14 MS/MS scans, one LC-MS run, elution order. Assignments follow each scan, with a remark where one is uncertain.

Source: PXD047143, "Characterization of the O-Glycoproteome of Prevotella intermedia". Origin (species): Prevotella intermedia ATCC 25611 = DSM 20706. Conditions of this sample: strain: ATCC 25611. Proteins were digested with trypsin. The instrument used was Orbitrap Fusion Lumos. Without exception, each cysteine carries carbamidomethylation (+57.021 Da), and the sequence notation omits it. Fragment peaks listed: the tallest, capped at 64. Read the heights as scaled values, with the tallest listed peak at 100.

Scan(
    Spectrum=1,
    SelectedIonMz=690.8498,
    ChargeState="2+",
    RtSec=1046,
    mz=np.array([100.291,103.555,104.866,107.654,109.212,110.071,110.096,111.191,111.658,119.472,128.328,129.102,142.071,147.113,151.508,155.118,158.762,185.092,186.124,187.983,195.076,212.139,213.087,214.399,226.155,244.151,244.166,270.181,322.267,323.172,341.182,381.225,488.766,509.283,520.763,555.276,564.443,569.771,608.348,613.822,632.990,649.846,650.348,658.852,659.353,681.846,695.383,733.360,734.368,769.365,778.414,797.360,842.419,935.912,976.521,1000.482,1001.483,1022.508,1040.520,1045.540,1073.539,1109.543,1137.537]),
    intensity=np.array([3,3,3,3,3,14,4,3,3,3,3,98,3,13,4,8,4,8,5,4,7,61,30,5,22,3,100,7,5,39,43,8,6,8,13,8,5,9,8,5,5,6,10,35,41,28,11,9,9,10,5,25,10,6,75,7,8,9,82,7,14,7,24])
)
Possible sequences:
* [Delta:H(2)C(2)]-EGKPTM[Oxidation]SVGAHPK, medium, 80%
Marked peaks:
147.113 y1
244.166 y2
381.225 y3
509.283 y5
608.348 y6
695.383 y7
842.419 y8
1040.520 y10
520.763 y10^2
213.087 b2
341.182 b3
1000.482 b10
1137.537 b11
129.102 y1-H2O
226.155 y2-H2O
976.521 y10-CH4SO
1022.508 y10-H2O
488.766 y10-CH4SO^2
195.076 b2-H2O
323.172 b3-H2O
1073.539 b11-CH4SO
185.092 a2
1109.543 a11
658.852 parent-CH4SO^2
681.846 parent-H2O^2
186.124 internal-GK
110.071 Imm-H
659.353 parent-CH4SO^2 M+1
1001.483 b10 M+1

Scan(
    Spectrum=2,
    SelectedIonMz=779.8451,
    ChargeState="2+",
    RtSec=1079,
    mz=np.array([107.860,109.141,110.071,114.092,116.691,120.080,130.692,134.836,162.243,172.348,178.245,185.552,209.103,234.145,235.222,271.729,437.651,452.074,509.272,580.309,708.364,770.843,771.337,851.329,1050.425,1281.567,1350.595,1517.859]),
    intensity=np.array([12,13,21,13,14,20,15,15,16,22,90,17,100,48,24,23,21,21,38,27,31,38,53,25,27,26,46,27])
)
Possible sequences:
* AHS[Dehydrated]TDNQDQAFGASK, very low, 25%
* AHSTD[Dehydrated]NQDQAFGASK, very low, 5%
* AHSTDNQD[Dehydrated]QAFGASK, very low, 5%
The doubt is over which residue is modified.
Marked peaks for the first candidate:
234.145 y2
509.272 y5
580.309 y6
708.364 y7
1281.567 y12
1350.595 y13
209.103 b2
851.329 b8
1050.425 b10
770.843 parent-H2O^2
771.337 parent-NH3^2
110.071 Imm-H
120.080 Imm-F

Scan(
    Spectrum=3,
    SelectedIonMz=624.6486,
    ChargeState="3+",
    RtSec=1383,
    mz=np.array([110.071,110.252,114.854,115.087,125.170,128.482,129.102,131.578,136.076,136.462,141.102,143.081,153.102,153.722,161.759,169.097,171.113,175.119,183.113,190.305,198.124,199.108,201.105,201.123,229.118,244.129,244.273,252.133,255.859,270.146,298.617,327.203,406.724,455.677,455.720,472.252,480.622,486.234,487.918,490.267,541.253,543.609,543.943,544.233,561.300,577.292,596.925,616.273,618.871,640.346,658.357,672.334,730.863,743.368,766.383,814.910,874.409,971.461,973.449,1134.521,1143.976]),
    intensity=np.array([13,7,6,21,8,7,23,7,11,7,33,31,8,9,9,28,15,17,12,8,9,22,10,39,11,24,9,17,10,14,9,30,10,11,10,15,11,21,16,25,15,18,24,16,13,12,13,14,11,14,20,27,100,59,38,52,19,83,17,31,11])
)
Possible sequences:
* AATPAPTKYPMAGE[Methyl]TSHK, fairly high, 85%
Marked peaks:
472.252 y4
672.334 y6
743.368 y7
874.409 y8
971.461 y9
486.234 y9^2
1134.521 y10
730.863 y13^2
766.383 y14^2
814.910 y15^2
543.609 y15^3
577.292 y16^3
143.081 b2
244.129 b3
129.102 y1-H2O
115.087 a2
141.102 internal-PA-CO
169.097 internal-PA
171.113 internal-TP-CO
199.108 internal-TP
252.133 internal-ATP-H2O
270.146 internal-ATP
327.203 internal-PTK
490.267 internal-PTKY
658.357 internal-PAPTKY
110.071 Imm-H
136.076 Imm-Y
543.943 y15^3 M+1

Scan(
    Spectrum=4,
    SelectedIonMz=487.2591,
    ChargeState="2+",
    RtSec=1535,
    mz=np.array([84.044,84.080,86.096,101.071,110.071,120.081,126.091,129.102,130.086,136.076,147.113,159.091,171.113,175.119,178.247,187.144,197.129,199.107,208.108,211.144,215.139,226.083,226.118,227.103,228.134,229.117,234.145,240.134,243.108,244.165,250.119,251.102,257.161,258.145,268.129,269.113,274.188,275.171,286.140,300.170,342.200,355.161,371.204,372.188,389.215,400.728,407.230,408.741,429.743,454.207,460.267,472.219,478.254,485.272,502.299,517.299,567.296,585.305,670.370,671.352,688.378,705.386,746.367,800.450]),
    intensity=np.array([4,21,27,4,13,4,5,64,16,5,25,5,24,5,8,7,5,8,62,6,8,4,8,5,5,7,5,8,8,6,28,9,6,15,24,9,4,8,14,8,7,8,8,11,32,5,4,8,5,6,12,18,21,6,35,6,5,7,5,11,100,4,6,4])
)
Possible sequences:
* [Acetyl]-DKWLNQK, fairly high, 90%
Marked peaks:
147.113 y1
275.171 y2
389.215 y3
502.299 y4
688.378 y5
408.741 y6^2
286.140 b2
472.219 b3
585.305 b4
129.102 y1-H2O
130.086 y1-NH3
257.161 y2-H2O
371.204 y3-H2O
372.188 y3-NH3
485.272 y4-NH3
671.352 y5-NH3
268.129 b2-H2O
269.113 b2-NH3
454.207 b3-H2O
567.296 b4-H2O
258.145 a2
478.254 parent-H2O^2
228.134 internal-LN
243.108 internal-NQ
300.170 internal-WL
84.044 Imm-Q-NH3
84.080 Imm-K-NH3
86.096 Imm-L/I
101.071 Imm-Q
159.091 Imm-W

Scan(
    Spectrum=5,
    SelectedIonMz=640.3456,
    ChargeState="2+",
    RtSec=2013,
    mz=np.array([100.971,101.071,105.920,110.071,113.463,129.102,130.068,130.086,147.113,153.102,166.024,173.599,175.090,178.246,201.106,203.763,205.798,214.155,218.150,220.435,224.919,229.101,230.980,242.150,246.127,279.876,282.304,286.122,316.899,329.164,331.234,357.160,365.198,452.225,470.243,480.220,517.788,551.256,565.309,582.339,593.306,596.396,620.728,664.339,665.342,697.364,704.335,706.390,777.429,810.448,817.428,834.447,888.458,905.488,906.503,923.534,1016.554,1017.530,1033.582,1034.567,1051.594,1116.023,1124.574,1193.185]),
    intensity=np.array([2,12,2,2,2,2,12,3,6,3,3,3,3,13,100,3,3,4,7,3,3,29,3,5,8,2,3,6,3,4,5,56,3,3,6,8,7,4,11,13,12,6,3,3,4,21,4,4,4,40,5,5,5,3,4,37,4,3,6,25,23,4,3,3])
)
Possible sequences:
* [Delta:H(2)C(2)]-AMQIIDNHLAK, fairly high, 85%
Marked peaks:
147.113 y1
218.150 y2
331.234 y3
582.339 y5
697.364 y6
810.448 y7
923.534 y8
1051.594 y9
229.101 b2
357.160 b3
470.243 b4
129.102 y1-H2O
130.086 y1-NH3
906.503 y8-NH3
1033.582 y9-H2O
1034.567 y9-NH3
517.788 y9-NH3^2
201.106 a2
329.164 a3
214.155 internal-QI-CO
242.150 internal-QI
480.220 internal-IDNH
101.071 Imm-Q
110.071 Imm-H

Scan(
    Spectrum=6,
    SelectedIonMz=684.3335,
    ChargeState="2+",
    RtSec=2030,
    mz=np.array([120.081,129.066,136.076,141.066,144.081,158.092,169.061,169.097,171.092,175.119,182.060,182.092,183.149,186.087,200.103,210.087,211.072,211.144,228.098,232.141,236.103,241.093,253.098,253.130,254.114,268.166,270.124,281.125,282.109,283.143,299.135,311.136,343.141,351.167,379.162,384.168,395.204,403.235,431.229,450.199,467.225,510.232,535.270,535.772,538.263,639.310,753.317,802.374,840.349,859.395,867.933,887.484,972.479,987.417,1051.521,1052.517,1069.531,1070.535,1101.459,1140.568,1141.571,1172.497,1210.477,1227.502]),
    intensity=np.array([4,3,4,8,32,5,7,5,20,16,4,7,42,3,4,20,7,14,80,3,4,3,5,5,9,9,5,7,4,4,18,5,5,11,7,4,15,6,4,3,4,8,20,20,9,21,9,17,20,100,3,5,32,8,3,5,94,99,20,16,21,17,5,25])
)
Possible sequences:
* [Acetyl]-ANAPIGYTAYER, low, 50%
Marked peaks:
175.119 y1
467.225 y3
538.263 y4
639.310 y5
802.374 y6
859.395 y7
972.479 y8
1069.531 y9
535.270 y9^2
1140.568 y10
228.098 b2
299.135 b3
158.092 y1-NH3
450.199 y3-NH3
1051.521 y9-H2O
210.087 b2-H2O
211.072 b2-NH3
281.125 b3-H2O
282.109 b3-NH3
379.162 b4-NH3
200.103 a2
169.097 internal-AP
183.149 internal-PI-CO
186.087 internal-NA
211.144 internal-PI
268.166 internal-PIG
431.229 internal-PIGY
136.076 Imm-Y
535.772 y9^2 M+1
1070.535 y9 M+1
1141.571 y10 M+1

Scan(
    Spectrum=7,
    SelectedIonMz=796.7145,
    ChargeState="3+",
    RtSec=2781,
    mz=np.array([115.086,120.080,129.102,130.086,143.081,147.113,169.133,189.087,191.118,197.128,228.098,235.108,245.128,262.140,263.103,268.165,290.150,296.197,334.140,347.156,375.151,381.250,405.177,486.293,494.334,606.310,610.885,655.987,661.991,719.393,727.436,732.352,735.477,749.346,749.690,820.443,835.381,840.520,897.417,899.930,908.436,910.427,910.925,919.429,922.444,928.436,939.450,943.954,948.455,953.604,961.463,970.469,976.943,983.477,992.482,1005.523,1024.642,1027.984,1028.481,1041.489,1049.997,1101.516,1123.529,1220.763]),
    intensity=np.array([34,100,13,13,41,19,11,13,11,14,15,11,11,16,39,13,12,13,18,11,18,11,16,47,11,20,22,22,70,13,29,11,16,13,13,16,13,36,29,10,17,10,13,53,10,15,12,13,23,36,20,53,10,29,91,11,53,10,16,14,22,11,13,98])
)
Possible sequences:
* AAFDPATNTLTLENATIATTADK with a potassium ion in place of a proton (+37.956 Da); the site is not settled, fairly high, 90%
Marked peaks:
147.113 y1
262.140 y2
606.310 y6
719.393 y7
820.443 y8
1005.523 y10
908.436 y17^2
943.954 y18^2
992.482 y19^2
1049.997 y20^2
1123.529 y21^2
143.081 b2
290.150 b3
405.177 b4
129.102 y1-H2O
130.086 y1-NH3
899.930 y17-NH3^2
983.477 y19-H2O^2
1041.489 y20-NH3^2
115.086 a2
334.140 internal-AFD
120.080 Imm-F

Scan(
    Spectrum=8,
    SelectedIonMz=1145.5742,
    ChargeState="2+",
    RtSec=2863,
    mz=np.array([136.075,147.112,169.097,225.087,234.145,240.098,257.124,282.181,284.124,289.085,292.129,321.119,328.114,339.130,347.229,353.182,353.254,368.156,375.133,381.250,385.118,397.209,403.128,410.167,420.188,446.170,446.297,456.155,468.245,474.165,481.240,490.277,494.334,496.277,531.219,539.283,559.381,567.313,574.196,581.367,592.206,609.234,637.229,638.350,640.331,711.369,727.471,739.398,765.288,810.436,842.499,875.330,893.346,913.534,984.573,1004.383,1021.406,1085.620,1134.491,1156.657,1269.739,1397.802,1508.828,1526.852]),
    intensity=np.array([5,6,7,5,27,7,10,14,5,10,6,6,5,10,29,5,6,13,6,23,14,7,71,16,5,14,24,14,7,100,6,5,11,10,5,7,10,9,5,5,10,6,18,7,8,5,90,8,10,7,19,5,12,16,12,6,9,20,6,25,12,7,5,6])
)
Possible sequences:
* [Formyl]-EMNAYQQQLATAADPALVISK, fairly high, 90%
Marked peaks:
147.112 y1
234.145 y2
347.229 y3
446.297 y4
559.381 y5
727.471 y7
842.499 y8
913.534 y9
984.573 y10
1085.620 y11
1156.657 y12
1269.739 y13
1397.802 y14
289.085 b2
403.128 b3
474.165 b4
637.229 b5
765.288 b6
893.346 b7
1021.406 b8
1134.491 b9
1508.828 y15-NH3
385.118 b3-H2O
456.155 b4-H2O
875.330 b7-H2O
1004.383 b8-NH3
375.133 a3
446.170 a4
609.234 a5
169.097 internal-PA
257.124 internal-QQ
282.181 internal-PAL
284.124 internal-ADP
292.129 internal-YQ
381.250 internal-PALV
397.209 internal-DPAL
420.188 internal-YQQ
494.334 internal-PALVI
581.367 internal-PALVIS
136.075 Imm-Y

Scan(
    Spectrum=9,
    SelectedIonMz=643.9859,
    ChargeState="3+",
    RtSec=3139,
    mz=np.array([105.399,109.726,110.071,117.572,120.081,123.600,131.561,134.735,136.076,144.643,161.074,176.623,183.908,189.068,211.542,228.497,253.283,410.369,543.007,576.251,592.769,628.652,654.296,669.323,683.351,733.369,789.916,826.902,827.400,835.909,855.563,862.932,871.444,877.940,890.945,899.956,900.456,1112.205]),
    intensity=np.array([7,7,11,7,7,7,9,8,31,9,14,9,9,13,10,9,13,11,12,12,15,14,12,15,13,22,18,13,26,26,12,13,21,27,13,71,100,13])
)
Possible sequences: no confident match

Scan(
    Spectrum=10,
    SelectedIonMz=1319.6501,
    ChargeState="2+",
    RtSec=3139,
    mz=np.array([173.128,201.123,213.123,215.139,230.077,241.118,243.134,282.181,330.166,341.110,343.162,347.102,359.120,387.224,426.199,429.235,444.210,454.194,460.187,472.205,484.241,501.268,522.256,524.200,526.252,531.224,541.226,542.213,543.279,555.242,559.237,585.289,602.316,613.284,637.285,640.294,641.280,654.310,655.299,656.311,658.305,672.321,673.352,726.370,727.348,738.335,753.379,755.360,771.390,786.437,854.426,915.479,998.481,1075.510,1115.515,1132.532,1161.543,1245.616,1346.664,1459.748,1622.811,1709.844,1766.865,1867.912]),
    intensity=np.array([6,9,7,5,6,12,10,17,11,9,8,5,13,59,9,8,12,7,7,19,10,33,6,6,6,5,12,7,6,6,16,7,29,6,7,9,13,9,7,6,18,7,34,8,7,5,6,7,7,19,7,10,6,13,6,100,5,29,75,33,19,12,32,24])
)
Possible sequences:
* VSLENDLTGSYITIGCELATNPE[Methyl]K, fairly high, 90%
Marked peaks:
387.224 y3
501.268 y4
602.316 y5
673.352 y6
786.437 y7
915.479 y8
1075.510 y9
1132.532 y10
1245.616 y11
1346.664 y12
1459.748 y13
1622.811 y14
1709.844 y15
1766.865 y16
1867.912 y17
429.235 b4
543.279 b5
658.305 b6
771.390 b7
484.241 y4-NH3
585.289 y5-NH3
1115.515 y10-NH3
282.181 b3-H2O
526.252 b5-NH3
640.294 b6-H2O
641.280 b6-NH3
753.379 b7-H2O
854.426 b8-H2O
998.481 b10-H2O
1161.543 b11-H2O
173.128 internal-SL-CO
201.123 internal-SL
213.123 internal-PE[Methyl]-CO
215.139 internal-LT
230.077 internal-ND
241.118 internal-PE[Methyl]
243.134 internal-LE
330.166 internal-SLE
341.110 internal-END-H2O
343.162 internal-NDL
347.102 internal-GCE
359.120 internal-END
444.210 internal-SLEN
460.187 internal-IGCE
472.205 internal-LEND

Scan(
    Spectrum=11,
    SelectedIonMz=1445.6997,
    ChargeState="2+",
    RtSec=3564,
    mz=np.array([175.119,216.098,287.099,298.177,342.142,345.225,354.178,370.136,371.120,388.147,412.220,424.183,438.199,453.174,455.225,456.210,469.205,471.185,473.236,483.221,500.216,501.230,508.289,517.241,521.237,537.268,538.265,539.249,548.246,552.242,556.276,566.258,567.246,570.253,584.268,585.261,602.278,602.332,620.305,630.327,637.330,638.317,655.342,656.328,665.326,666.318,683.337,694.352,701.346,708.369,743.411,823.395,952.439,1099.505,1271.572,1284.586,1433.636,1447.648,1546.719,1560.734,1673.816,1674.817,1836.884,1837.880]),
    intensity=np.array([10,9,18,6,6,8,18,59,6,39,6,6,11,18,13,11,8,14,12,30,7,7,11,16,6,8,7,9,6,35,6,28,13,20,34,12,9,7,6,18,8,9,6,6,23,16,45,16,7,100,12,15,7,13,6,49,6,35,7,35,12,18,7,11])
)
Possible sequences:
* NGNTITVPAGQYILYGEFED[Methyl]GEYGIR, very low, 25%
* NGNTITVPAGQYILYGEFEDGE[Methyl]YGIR, very low, 10%
The doubt is over which residue is modified.
Marked peaks for the first candidate:
175.119 y1
345.225 y3
508.289 y4
637.330 y5
694.352 y6
823.395 y7
952.439 y8
1099.505 y9
1674.817 y14
1837.880 y15
620.305 y5-NH3
370.136 b4-NH3
483.221 b5-NH3
584.268 b6-NH3
683.337 b7-NH3
298.177 internal-TVP
354.178 internal-PAGQ
517.241 internal-PAGQY
630.327 internal-PAGQYI

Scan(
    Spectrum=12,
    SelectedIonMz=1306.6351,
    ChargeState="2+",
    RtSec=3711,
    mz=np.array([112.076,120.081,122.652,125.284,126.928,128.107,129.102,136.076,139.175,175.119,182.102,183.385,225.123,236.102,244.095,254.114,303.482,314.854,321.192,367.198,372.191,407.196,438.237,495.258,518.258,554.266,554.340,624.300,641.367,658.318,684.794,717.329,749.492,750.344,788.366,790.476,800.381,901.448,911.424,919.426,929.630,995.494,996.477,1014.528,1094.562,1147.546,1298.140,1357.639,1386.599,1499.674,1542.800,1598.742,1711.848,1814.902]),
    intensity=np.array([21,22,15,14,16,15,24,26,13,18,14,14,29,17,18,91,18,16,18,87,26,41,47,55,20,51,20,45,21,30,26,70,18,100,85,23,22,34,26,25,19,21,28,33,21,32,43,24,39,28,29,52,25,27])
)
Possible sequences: unassigned

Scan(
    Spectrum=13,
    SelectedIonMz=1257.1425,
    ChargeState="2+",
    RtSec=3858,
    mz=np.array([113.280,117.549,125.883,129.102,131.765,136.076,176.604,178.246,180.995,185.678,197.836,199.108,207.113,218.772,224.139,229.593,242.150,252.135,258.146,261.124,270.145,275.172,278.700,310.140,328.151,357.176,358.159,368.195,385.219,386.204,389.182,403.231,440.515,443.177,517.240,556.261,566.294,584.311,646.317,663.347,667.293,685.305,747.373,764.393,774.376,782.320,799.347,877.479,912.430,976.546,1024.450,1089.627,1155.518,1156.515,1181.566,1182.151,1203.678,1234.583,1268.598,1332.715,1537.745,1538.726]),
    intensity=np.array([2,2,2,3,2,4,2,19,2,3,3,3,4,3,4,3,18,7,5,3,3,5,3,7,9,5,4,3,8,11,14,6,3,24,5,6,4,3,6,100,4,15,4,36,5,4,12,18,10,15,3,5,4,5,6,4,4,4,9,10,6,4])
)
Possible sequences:
* [Acetyl]-NIPTEDLENLENLVLTPYQQK, medium, 80%
Marked peaks:
275.172 y2
403.231 y3
566.294 y4
663.347 y5
764.393 y6
877.479 y7
976.546 y8
1089.627 y9
1203.678 y10
1332.715 y11
270.145 b2
1181.566 b10
1537.745 b13
129.102 y1-H2O
258.146 y2-NH3
385.219 y3-H2O
386.204 y3-NH3
646.317 y5-NH3
747.373 y6-NH3
252.135 b2-H2O
242.150 a2
199.108 internal-PT
261.124 internal-PY
310.140 internal-PTE-H2O
328.151 internal-PTE
357.176 internal-LEN
358.159 internal-EDL
389.182 internal-PYQ
443.177 internal-PTED
517.240 internal-PYQQ
556.261 internal-PTEDL
685.305 internal-PTEDLE
136.076 Imm-Y

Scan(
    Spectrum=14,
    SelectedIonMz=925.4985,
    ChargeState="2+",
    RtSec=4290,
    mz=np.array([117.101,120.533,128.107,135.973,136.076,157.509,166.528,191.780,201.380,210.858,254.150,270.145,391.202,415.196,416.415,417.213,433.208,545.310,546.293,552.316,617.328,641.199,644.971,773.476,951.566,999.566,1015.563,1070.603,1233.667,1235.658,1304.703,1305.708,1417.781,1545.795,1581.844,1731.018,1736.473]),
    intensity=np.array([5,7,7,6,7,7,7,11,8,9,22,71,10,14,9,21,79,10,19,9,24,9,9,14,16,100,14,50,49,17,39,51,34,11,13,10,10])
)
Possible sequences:
* [Acetyl]-INYLAYAPEIAAVMLR, very low, 35%
Marked peaks:
773.476 y7
999.566 y9
1070.603 y10
1233.667 y11
1304.703 y12
1417.781 y13
270.145 b2
433.208 b3
546.293 b4
617.328 b5
415.196 b3-H2O
128.107 a1
136.076 Imm-Y
1305.708 y12 M+1